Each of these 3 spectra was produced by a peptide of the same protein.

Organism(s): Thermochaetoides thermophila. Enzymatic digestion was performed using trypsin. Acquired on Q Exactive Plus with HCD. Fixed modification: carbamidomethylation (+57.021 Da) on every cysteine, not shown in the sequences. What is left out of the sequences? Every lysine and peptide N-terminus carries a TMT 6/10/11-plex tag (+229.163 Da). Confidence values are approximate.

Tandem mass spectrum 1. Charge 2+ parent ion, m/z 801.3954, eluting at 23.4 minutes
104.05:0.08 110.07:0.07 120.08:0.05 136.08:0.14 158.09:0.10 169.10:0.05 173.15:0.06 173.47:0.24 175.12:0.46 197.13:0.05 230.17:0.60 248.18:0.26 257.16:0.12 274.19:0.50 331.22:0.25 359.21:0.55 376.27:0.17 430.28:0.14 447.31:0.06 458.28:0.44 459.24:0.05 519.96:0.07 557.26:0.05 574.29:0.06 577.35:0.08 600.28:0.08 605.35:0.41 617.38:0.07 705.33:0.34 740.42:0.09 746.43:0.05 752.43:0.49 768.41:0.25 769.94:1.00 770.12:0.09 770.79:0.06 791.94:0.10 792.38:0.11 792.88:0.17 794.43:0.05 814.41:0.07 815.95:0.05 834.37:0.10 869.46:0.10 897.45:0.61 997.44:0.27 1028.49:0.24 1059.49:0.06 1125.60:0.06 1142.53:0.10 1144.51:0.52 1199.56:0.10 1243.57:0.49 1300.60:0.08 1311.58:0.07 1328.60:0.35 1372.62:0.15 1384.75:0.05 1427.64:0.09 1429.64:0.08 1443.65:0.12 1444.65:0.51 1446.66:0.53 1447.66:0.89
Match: EVFYEMNGEVR [99%]
Ions assigned:
  175.12 y1
  274.19 y2
  574.29 y5
  705.33 y6
  834.37 y7
  997.44 y8
  1144.51 y9
  1243.57 y10
  359.21 b1
  458.28 b2
  605.35 b3
  768.41 b4
  897.45 b5
  1028.49 b6
  1142.53 b7
  1199.56 b8
  1328.60 b9
  158.09 y1-NH3
  257.16 y2-NH3
  557.26 y5-NH3
  1311.58 b9-NH3
  331.22 a1
  430.28 a2
  577.35 a3
  740.42 a4
  869.46 a5
  1300.60 a9
  792.88 precursor-NH3²⁺
  104.05 immonium M
  120.08 immonium F
  136.08 immonium Y
  230.17 intact tag

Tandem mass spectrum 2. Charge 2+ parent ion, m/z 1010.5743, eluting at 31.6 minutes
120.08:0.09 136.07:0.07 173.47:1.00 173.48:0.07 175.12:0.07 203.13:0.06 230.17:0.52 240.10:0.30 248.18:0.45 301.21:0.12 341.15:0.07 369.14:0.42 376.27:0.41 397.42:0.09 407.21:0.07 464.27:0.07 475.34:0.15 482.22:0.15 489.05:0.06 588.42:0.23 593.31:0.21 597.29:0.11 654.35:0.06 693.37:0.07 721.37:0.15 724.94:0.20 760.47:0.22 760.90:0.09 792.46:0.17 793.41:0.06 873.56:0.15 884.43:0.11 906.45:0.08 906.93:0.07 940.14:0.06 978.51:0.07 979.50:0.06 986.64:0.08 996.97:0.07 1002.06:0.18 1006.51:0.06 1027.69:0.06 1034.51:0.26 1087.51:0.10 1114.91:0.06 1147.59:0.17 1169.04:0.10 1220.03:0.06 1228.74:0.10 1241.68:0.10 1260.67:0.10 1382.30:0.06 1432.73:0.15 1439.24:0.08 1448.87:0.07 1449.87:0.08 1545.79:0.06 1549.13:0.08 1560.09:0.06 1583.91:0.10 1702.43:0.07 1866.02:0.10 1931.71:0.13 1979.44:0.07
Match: AYEQANQLLGDIVK [99%]
Ions assigned:
  376.27 y1
  475.34 y2
  588.42 y3
  760.47 y5
  873.56 y6
  986.64 y7
  1228.74 y9
  301.21 b1
  464.27 b2
  593.31 b3
  721.37 b4
  906.45 b6
  1034.51 b7
  1147.59 b8
  1260.67 b9
  1432.73 b11
  1545.79 b12
  693.37 a4
  1006.51 a7
  1002.06 precursor-NH3²⁺
  136.07 immonium Y
  230.17 intact tag

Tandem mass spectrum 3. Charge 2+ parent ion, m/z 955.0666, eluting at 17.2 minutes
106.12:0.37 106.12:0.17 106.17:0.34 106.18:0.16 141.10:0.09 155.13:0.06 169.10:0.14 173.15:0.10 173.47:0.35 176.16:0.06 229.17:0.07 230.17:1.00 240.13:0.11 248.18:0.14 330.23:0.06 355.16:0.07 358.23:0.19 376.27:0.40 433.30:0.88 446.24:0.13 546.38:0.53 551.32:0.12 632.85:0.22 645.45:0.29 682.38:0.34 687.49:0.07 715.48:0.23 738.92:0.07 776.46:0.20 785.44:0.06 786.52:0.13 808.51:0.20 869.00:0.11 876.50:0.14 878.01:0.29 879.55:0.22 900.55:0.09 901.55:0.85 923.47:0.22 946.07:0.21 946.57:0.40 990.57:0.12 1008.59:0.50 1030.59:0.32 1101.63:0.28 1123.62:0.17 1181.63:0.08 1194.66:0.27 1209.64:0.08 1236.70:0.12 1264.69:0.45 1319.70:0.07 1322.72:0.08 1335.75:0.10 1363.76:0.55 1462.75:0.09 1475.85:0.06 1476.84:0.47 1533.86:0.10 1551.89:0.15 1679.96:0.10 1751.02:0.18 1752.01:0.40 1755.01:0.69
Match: QKADEAYVIGK [99%]
Ions assigned:
  376.27 y1
  433.30 y2
  546.38 y3
  645.45 y4
  808.51 y5
  879.55 y6
  1008.59 y7
  1123.62 y8
  1194.66 y9
  776.46 y10²⁺
  358.23 b1
  715.48 b2
  786.52 b3
  901.55 b4
  1030.59 b5
  1101.63 b6
  551.32 b6²⁺
  1264.69 b7
  632.85 b7²⁺
  1363.76 b8
  682.38 b8²⁺
  1476.84 b9
  738.92 b9²⁺
  1533.86 b10
  990.57 y7-H2O
  330.23 a1
  687.49 a2
  1236.70 a7
  946.07 precursor-H2O²⁺
  230.17 intact tag
  946.57 precursor-H2O²⁺ isotope

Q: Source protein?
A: Pyruvate carboxylase (CTHT_0073000, G0SHQ5, Chaetomium thermophilum).

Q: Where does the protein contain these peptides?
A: QKADEAYVIGK (79-89), AYEQANQLLGDIVK (902-915), EVFYEMNGEVR (1084-1094).

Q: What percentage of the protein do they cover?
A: 36 of the 1192 residues, or 3%.